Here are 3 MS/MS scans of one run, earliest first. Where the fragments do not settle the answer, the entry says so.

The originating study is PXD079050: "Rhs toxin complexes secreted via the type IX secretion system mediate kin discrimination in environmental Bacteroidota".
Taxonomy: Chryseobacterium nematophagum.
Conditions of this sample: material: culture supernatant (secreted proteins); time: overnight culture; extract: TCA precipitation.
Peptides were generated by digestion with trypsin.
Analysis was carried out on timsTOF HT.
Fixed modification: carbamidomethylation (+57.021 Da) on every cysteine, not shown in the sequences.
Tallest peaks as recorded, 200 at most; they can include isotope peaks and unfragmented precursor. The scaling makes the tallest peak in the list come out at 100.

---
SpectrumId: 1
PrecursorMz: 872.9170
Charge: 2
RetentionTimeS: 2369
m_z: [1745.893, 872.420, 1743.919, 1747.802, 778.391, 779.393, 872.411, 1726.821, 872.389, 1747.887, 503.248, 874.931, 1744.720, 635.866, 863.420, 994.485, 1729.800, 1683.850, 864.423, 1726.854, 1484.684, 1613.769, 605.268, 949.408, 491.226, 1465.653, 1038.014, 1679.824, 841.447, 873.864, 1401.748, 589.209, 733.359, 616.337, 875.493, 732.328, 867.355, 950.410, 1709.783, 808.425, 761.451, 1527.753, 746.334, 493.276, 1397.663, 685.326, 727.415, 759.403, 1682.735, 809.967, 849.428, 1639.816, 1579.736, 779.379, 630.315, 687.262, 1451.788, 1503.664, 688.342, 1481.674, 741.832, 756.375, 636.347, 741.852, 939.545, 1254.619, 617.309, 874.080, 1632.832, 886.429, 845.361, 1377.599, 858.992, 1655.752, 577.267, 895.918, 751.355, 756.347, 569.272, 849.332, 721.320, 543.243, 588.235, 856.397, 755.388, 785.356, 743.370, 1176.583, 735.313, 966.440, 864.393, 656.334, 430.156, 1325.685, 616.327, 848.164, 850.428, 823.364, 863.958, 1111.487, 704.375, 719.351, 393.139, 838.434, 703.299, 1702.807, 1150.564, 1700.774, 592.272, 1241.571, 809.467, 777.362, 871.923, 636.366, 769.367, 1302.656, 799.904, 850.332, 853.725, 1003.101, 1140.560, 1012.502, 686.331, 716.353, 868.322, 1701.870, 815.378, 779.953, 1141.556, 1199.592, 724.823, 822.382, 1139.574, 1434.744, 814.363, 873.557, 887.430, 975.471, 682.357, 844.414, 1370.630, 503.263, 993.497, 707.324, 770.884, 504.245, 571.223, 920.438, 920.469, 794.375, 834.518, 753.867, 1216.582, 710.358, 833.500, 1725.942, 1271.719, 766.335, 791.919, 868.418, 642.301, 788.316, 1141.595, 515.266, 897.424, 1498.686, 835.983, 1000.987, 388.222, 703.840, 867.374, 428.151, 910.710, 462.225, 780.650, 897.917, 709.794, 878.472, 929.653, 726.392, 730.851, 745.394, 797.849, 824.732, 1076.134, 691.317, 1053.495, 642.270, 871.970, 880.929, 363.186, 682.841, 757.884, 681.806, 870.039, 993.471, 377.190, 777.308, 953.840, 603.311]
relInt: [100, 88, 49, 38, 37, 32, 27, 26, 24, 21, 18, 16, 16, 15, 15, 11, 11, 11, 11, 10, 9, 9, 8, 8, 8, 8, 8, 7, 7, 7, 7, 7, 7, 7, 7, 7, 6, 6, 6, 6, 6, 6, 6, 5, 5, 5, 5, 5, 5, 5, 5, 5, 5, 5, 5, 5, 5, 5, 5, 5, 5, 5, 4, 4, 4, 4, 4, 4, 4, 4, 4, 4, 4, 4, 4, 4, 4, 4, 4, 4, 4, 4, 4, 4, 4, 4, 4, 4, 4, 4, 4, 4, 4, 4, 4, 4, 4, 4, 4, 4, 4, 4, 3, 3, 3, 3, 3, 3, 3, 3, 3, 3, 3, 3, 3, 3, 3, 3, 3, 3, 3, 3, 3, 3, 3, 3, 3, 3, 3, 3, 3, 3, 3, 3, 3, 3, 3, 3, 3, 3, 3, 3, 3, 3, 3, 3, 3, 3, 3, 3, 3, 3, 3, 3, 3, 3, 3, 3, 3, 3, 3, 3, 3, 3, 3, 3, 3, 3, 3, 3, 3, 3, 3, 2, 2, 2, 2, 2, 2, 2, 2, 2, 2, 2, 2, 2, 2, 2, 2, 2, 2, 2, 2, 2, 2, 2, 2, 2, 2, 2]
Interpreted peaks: 388.222: y4, 503.248: y5, 616.327: y6, 779.379: y7, 878.472: y8, 993.497: y9, 1140.560: y10, 1254.619: y11, 741.852: y13++, 377.190: b3, 491.226: b4, 605.268: b5, 867.355: b7, 966.440: b8, 975.471: y9-H2O, 1465.653: y13-NH3, 588.235: b5-NH3, 735.313: b6-NH3, 949.408: b8-NH3, 1111.487: b9-H2O, 864.393: p-NH3++, 950.410: b8-NH3 M+1, 1141.556: y10 M+1
Possible peptides:
1. YVNNNFDVYIN[Deamidated]GSPK (0.65)

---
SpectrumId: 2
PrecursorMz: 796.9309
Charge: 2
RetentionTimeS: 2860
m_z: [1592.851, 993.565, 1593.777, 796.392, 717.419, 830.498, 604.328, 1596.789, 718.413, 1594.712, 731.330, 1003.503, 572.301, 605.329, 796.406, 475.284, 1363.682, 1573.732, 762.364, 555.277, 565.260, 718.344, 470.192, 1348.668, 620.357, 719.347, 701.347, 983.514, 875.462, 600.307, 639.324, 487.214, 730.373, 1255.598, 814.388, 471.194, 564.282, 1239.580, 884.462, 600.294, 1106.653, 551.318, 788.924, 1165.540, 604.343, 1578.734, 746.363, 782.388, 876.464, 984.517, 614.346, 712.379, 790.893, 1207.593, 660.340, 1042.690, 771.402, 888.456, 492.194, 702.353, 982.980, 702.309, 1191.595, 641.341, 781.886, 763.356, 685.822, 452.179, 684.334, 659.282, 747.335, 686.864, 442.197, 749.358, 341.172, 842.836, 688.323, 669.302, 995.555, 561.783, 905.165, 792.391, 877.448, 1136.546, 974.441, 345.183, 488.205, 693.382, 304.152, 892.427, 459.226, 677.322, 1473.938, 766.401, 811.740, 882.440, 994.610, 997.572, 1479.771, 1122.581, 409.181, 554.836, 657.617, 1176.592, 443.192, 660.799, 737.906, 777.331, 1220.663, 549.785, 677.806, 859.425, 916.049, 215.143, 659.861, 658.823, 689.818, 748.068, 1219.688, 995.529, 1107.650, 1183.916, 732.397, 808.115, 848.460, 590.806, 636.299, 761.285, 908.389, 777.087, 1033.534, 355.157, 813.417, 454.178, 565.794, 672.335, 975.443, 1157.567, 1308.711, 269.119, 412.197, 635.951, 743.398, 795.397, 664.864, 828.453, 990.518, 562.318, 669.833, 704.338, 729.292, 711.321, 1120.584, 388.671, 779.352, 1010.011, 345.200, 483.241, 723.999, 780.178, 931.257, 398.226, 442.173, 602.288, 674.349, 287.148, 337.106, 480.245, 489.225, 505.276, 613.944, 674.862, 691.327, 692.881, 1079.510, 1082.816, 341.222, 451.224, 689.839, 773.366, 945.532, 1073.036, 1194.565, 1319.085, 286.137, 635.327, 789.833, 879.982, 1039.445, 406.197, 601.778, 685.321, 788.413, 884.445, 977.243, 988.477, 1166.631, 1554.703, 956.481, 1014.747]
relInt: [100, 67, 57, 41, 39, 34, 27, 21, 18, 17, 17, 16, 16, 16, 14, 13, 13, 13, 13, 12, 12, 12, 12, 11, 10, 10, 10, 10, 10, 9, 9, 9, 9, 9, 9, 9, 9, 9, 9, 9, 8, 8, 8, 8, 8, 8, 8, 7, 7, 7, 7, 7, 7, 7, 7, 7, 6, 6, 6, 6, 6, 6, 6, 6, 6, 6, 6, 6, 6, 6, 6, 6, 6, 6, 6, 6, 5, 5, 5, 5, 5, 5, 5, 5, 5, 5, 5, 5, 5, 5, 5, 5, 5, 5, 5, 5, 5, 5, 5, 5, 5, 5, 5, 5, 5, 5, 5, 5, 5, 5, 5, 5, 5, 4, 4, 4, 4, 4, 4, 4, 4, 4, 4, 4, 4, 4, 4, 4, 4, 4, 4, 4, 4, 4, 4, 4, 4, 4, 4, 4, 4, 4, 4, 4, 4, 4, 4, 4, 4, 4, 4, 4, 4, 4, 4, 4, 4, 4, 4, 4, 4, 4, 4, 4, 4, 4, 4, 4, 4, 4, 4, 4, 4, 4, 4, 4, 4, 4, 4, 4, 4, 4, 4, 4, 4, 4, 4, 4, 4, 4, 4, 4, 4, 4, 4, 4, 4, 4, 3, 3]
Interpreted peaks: 475.284: y4, 604.328: y5, 717.419: y6, 830.498: y7, 993.565: y8, 1106.653: y9, 1220.663: y10, 1479.771: y13, 286.137: b3, 487.214: b5, 600.294: b6, 763.356: b7, 345.183: y3-NH3, 355.157: b4-H2O, 470.192: b5-NH3, 859.425: b8-NH3, 572.301: a6, 788.413: p-NH3++, 1592.851: p, 605.329: y5 M+1, 1107.650: y9 M+1
Possible peptides:
1. LGN[Deamidated]SNIYIIELTNK (0.75)
2. LGNSN[Deamidated]IYIIELTNK (0.20)
The peaks do not settle the modification site.

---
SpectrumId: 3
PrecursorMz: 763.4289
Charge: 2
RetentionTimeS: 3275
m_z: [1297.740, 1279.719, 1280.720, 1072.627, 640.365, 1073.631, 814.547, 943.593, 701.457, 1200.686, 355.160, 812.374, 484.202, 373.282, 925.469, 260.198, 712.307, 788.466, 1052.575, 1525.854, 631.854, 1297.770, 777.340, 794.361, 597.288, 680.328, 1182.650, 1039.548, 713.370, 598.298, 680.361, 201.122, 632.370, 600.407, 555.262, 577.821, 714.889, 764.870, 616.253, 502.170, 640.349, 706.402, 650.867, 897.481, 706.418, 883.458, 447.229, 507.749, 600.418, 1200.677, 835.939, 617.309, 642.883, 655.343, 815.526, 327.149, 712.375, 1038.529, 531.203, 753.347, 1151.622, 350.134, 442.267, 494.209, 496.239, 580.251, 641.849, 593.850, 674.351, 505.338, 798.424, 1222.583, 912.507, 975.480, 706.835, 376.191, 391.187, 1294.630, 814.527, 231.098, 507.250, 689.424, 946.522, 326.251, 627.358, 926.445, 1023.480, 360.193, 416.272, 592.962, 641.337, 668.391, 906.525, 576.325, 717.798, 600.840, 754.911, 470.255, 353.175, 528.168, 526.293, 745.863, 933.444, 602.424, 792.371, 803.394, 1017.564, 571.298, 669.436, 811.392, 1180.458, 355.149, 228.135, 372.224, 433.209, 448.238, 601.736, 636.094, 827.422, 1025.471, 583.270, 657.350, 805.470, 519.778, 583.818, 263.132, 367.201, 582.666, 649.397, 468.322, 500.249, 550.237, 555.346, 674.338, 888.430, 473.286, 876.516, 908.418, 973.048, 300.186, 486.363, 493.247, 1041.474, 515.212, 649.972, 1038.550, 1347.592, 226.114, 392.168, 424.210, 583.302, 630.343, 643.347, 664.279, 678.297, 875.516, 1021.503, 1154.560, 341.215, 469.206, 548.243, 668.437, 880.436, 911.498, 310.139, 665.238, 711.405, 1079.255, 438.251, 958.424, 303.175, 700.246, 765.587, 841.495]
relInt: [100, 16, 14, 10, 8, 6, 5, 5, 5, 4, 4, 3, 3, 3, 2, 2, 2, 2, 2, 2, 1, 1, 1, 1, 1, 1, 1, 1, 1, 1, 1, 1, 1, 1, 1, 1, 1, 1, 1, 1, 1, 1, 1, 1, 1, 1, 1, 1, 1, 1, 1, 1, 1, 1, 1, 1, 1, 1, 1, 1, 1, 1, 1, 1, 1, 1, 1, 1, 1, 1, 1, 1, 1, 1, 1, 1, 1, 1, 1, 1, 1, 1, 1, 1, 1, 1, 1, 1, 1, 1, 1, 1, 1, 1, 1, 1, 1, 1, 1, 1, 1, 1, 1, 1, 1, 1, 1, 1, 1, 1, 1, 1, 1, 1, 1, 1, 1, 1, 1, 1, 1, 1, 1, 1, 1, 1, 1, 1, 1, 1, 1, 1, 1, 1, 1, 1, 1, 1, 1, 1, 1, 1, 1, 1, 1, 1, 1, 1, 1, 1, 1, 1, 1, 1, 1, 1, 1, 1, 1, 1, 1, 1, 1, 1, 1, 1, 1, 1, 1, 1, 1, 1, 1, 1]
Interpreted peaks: 260.198: y2, 373.282: y3, 486.363: y4, 600.407: y5, 701.457: y6, 814.547: y7, 943.593: y8, 1072.627: y9, 1200.686: y10, 1297.740: y11, 583.270: b5, 926.445: b8, 1279.719: y11-H2O, 640.365: y11-H2O++, 201.122: a2, 754.911: p-NH3++, 1525.854: p, 228.135: int. NI, 355.160: int. PQE, 442.267: int. LTNI, 484.202: int. PQEE, 597.288: int. PQEEL, 1073.631: y9 M+1, 1280.720: y11-H2O M+1
Possible peptides:
1. DLPQEELTNIILK (0.99)
Mods: none
Calculated monoisotopic mass: 1524.8399 Da
Precursor mass error: +2.2 ppm
Termini: one end was not made by the enzyme